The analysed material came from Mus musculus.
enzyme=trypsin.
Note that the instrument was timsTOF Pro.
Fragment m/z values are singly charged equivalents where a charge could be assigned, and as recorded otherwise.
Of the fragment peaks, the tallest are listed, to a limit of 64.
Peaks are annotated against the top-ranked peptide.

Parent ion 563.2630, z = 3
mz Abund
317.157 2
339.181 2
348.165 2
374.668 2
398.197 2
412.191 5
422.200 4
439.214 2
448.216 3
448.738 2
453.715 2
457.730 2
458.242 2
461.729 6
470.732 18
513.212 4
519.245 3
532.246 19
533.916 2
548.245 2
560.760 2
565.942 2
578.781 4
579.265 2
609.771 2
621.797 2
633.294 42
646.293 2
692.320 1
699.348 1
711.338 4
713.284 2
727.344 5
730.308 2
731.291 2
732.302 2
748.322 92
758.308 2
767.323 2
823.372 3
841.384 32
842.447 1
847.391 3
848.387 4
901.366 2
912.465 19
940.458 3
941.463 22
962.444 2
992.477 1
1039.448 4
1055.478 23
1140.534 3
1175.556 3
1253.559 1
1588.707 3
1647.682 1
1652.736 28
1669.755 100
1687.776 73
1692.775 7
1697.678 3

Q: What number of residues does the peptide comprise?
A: Its length is 13 residues.

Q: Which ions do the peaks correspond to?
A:
mz,ion
532.246,y(4)
633.294,y(5) +T
748.322,y(6) +D
374.668,y(6)^2
847.391,y(7) +V
1175.556,y(9) +K[hydroxyisobutyryl]N
711.338,y(11)^2 +VM[Oxidation]
513.212,b(4)
727.344,b(5) +K[hydroxyisobutyryl]
841.384,b(6) +N
940.458,b(7) +V
470.732,b(7)^2
1055.478,b(8) +D
730.308,y(6)-H2O
731.291,y(6)-NH3
348.165,b(3)-H2O
823.372,b(6)-H2O
412.191,b(6)-H2O^2
461.729,b(7)-H2O^2
519.245,b(8)-H2O^2
1253.559,b(10)-NH3
699.348,a(5)
912.465,a(7)
1687.776,p

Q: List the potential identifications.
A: EHVM[Oxidation]K[hydroxyisobutyryl]NVDTNQDR, probability 0.90

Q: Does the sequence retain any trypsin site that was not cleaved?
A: None present.